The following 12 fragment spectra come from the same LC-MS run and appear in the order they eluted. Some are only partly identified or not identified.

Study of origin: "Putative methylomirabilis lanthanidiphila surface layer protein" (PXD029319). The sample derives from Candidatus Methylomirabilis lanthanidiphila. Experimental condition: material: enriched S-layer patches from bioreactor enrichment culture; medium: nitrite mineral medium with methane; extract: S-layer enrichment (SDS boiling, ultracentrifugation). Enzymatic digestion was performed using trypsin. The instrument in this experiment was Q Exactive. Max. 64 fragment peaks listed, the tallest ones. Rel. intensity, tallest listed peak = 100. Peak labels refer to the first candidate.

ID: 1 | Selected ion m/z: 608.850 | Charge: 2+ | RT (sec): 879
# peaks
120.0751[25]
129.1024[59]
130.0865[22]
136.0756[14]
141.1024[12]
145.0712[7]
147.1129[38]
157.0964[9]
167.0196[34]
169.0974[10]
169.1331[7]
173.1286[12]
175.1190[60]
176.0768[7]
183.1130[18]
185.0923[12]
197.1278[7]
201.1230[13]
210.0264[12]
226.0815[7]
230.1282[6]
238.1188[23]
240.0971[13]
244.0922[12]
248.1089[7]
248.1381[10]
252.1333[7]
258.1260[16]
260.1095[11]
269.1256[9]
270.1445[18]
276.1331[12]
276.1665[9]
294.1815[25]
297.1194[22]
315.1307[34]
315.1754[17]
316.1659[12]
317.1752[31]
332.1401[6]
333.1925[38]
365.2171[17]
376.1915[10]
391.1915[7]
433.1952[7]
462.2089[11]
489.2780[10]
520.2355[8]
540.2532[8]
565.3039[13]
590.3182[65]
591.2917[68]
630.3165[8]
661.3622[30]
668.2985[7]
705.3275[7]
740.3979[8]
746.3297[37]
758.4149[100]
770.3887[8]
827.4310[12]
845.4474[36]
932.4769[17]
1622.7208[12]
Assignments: no assignments
Sequence: unidentified

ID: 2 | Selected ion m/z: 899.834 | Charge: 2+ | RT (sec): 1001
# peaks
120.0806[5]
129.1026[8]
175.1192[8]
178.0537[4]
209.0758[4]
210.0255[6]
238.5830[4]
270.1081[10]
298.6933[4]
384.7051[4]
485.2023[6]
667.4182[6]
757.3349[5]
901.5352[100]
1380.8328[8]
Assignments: no assignments
Sequence: no peptide assigned

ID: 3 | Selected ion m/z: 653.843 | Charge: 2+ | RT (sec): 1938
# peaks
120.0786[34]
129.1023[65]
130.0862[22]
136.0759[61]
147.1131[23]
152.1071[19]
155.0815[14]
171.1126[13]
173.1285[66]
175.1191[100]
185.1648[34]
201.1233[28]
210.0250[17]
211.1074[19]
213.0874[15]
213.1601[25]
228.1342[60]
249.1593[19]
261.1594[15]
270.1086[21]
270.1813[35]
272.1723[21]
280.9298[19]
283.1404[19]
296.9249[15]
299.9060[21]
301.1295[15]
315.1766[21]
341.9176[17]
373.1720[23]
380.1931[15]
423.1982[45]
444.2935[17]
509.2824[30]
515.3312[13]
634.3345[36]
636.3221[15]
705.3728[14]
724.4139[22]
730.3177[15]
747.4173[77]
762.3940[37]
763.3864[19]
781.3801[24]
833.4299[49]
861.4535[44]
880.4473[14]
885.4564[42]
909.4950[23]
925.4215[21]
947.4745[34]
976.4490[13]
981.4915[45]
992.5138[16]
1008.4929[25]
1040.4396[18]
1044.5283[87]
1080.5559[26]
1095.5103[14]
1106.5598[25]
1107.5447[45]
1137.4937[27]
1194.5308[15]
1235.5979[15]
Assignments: no assignments
Sequence: no reliable match

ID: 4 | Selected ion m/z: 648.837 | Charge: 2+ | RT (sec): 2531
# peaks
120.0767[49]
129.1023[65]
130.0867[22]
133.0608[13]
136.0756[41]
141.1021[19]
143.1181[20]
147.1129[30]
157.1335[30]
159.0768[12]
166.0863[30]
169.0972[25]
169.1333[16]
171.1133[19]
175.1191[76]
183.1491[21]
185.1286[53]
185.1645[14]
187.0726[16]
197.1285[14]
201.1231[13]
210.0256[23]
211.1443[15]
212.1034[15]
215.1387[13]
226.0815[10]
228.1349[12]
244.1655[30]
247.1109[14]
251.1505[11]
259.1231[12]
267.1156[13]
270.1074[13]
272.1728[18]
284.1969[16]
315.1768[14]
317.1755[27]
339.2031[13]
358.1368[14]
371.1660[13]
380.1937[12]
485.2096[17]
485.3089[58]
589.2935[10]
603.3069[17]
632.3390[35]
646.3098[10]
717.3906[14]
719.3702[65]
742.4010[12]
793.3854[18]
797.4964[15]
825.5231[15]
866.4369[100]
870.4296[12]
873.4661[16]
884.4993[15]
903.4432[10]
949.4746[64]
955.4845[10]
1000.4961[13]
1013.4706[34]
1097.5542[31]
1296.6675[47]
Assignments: 143.1181 = a2 | 171.1133 = b2 | 175.1191 = y1 | 589.2935 = y5 | 717.3906 = y6
Sequence: LGDFFKVEGER [50%]; anything else [50%]

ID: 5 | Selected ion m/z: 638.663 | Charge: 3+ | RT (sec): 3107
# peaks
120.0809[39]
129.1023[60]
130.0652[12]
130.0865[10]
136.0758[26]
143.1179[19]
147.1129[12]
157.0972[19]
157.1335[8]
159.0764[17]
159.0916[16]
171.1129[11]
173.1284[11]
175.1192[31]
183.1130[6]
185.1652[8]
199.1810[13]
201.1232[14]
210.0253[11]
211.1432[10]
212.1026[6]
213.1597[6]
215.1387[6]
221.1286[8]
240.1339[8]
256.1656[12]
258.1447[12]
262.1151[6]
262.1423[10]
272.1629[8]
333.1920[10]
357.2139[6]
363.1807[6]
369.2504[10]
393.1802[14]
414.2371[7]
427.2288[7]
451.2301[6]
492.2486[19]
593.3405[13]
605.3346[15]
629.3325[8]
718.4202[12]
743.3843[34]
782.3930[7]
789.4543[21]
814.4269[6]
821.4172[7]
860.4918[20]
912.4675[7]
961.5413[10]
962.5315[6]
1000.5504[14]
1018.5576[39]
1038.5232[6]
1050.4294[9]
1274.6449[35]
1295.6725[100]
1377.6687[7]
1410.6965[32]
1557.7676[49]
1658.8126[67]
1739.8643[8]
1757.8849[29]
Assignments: 120.0809 = imm. F | 136.0758 = imm. Y | 173.1284 = a2 | 175.1192 = y1 | 183.1130 = b2-H2O | 201.1232 = b2 | 414.2371 = b4 | 629.3325 = b7 | 1739.8643 = b19
Sequence: SLNVASGSGKSGGYGFGRGR [40%]; anything else [60%]

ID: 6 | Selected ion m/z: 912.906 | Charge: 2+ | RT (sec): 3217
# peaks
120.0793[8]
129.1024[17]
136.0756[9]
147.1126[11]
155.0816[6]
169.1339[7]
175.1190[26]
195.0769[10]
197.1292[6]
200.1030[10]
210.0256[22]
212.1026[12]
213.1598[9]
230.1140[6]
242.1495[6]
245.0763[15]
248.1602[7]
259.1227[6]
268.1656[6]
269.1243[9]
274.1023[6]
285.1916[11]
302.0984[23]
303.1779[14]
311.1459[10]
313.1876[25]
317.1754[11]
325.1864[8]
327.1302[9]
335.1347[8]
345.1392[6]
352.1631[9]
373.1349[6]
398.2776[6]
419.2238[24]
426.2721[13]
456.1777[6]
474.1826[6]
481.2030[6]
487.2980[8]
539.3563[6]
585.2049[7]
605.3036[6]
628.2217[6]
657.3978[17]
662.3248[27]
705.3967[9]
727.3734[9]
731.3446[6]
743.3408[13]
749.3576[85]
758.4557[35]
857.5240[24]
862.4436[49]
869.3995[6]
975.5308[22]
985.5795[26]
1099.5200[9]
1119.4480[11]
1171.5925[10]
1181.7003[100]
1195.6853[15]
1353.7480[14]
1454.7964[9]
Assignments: no assignments
Sequence: no peptide assigned

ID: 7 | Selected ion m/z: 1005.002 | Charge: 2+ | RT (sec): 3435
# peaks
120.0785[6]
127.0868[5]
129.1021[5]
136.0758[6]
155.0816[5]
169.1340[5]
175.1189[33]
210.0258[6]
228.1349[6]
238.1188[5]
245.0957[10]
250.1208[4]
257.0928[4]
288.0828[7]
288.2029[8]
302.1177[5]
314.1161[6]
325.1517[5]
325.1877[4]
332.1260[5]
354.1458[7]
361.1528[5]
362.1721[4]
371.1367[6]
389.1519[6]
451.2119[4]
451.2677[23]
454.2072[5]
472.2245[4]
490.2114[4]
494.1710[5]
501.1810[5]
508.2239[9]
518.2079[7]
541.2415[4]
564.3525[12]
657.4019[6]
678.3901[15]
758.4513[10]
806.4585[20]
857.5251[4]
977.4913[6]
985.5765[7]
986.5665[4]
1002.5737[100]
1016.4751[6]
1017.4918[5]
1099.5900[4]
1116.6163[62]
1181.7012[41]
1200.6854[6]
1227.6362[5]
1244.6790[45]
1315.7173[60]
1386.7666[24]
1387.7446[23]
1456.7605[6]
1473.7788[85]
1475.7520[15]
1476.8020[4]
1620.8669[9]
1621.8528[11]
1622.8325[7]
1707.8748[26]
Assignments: no assignments
Sequence: unknown

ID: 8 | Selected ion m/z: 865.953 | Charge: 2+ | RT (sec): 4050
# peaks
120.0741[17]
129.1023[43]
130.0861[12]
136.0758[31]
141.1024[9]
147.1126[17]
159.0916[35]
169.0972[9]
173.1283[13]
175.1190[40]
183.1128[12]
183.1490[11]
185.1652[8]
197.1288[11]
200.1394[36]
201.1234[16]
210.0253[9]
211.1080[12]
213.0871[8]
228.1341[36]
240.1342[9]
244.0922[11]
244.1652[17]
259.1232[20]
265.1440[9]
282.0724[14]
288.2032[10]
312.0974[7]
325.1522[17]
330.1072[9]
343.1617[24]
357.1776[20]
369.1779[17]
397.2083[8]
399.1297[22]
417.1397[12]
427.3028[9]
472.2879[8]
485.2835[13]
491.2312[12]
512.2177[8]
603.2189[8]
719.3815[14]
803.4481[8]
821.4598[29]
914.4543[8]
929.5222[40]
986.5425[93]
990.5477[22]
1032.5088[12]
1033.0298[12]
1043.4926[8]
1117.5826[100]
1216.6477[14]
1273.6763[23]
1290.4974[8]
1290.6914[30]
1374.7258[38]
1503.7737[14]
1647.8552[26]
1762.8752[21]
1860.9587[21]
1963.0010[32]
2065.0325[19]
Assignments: no assignments
Sequence: not identified

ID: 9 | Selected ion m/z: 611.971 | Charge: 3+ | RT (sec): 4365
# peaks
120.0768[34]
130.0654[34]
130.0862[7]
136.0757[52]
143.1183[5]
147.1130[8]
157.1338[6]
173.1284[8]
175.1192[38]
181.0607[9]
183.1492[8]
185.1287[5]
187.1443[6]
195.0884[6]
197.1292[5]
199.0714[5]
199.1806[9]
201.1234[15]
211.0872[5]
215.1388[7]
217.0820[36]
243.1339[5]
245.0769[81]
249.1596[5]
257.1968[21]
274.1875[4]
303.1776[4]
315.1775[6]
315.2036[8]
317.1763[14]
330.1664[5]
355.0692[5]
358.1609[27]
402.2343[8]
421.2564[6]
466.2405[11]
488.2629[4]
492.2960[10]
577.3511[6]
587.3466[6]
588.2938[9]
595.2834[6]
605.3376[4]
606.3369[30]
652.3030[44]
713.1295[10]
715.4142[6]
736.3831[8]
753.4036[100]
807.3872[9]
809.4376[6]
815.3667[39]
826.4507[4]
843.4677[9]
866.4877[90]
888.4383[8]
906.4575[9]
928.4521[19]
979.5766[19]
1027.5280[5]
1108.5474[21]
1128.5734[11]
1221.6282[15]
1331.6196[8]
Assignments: no assignments
Sequence: no peptide assigned

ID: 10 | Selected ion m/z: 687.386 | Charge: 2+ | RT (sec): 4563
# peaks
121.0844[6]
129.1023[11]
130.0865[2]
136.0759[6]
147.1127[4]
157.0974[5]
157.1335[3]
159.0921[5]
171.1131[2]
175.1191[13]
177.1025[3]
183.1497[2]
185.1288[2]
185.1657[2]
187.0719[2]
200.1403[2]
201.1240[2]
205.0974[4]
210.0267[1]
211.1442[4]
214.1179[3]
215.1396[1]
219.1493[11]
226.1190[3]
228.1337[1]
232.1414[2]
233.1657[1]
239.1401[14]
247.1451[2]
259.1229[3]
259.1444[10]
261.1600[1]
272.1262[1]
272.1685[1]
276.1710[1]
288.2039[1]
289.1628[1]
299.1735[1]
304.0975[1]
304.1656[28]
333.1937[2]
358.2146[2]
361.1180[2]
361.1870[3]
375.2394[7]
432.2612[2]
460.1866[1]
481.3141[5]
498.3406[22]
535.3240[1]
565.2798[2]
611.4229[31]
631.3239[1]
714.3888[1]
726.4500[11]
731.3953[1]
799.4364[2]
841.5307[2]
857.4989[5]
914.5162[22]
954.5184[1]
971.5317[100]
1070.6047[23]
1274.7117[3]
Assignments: no assignments
Sequence: no reliable match

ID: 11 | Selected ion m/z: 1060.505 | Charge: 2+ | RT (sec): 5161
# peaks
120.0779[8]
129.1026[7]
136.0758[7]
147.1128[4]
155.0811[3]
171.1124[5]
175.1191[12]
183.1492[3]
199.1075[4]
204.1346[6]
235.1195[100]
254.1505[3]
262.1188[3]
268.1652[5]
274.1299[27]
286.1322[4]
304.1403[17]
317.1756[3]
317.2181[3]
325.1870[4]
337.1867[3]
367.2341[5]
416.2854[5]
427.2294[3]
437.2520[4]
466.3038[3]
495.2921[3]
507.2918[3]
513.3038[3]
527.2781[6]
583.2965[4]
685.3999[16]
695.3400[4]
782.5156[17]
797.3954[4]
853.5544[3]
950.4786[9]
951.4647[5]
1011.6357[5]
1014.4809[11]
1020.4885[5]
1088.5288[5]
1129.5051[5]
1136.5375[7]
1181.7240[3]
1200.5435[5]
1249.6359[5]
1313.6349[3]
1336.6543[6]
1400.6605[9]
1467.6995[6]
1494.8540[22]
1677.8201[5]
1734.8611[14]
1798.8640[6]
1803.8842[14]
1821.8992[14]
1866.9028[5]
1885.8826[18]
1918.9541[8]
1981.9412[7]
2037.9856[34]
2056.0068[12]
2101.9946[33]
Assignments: 136.0758 = imm. Y | 175.1191 = y1 | 235.1195 = b2 | 268.1652 = int GPL | 304.1403 = b3-H2O | 437.2520 = y3 | 583.2965 = int PSGPLM | 950.4786 = y8-CH4SO | 1014.4809 = y8 | 1088.5288 = b11-H2O | 1129.5051 = y9 | 1136.5375 = y10-CH4SO | 1200.5435 = y10 | 1249.6359 = y11-CH4SO | 1313.6349 = y11 | 1336.6543 = y12-CH4SO | 1400.6605 = y12 | 1467.6995 = y13-CH4SO | 1734.8611 = y16-CH4SO | 1798.8640 = y16 | 1821.8992 = y17-CH4SO | 1885.8826 = y17 | 1918.9541 = y18-CH4SO
Sequence: HPSGPLMSIADLM[Oxidation]GMEYVR [50%]; HPSGPLMSIADLMGM[Oxidation]EYVR [45%]
Localization is not certain.

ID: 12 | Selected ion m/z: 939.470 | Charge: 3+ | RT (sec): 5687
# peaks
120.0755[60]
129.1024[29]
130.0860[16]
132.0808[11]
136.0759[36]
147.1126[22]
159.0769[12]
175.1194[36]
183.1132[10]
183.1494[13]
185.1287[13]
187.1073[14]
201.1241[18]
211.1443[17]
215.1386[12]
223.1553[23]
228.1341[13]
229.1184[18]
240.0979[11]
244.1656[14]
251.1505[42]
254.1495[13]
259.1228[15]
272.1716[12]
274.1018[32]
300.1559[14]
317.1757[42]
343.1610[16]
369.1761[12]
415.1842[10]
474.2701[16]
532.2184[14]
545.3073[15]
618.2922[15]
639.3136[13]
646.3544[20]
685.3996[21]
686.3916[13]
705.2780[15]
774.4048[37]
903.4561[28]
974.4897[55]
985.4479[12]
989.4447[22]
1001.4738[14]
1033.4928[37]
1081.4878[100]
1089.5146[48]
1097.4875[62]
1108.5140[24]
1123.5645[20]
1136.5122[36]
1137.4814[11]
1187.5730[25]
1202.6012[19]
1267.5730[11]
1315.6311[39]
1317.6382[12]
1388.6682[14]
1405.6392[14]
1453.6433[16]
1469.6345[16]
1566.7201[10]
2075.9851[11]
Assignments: no assignments
Sequence: unknown